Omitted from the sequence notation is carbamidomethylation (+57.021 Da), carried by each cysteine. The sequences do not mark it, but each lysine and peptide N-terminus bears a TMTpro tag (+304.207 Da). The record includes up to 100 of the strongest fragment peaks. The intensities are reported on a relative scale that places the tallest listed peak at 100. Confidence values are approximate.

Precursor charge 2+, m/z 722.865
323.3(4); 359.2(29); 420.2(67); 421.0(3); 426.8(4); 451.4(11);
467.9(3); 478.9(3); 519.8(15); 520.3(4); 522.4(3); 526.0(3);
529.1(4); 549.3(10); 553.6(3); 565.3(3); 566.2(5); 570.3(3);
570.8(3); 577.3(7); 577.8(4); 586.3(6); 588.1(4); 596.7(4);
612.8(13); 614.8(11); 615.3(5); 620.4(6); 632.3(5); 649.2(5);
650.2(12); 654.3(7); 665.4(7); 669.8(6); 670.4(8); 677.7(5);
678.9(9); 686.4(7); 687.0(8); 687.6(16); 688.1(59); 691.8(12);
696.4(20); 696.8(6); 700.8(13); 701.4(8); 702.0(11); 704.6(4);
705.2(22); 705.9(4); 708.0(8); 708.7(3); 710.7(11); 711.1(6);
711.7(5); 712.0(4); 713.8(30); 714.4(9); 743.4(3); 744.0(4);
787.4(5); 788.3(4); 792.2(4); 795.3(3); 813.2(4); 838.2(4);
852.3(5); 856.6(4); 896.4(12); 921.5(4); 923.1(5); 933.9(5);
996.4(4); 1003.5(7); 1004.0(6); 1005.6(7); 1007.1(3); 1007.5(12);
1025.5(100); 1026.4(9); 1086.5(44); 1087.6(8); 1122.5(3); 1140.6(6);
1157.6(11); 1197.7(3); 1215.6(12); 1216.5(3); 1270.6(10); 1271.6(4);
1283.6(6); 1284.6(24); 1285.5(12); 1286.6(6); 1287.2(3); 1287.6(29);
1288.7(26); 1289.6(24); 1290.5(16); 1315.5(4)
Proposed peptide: DETYGTDALR
Probability: 0.99
Share of listed intensity explained: 36% | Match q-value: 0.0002 | Neutral mass: 1443.715 Da | Order not fixed by the main ion series: Y4-D7
Labelled peaks: 359.2 = y3 | 896.4 = y8 | 1025.5 = y9 | 420.2 = b1 | 549.3 = b2 | 650.2 = b3 | 1086.5 = b7 | 1157.6 = b8 | 1270.6 = b9 | 615.3 = y6-NH3 | 1007.5 = y9-H2O | 852.3 = b5-H2O | 713.8 = precursor-H2O 2+ | 421.0 = b1 13C | 1026.4 = y9 13C | 1087.6 = b7 13C | 1271.6 = b9 13C

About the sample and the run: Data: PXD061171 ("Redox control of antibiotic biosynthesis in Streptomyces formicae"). Organism of origin: Streptomyces formicae. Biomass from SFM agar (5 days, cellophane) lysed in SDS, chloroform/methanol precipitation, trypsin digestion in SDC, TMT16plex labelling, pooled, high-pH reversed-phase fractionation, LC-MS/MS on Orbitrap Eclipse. The sample: material: whole-cell biomass; medium: SFM agar; time: 5 days growth. Cleavage enzyme: trypsin. Mass spectrometer Orbitrap Eclipse, fragmentation CID. Low-resolution MS/MS; allow 0.5 m/z on fragment masses.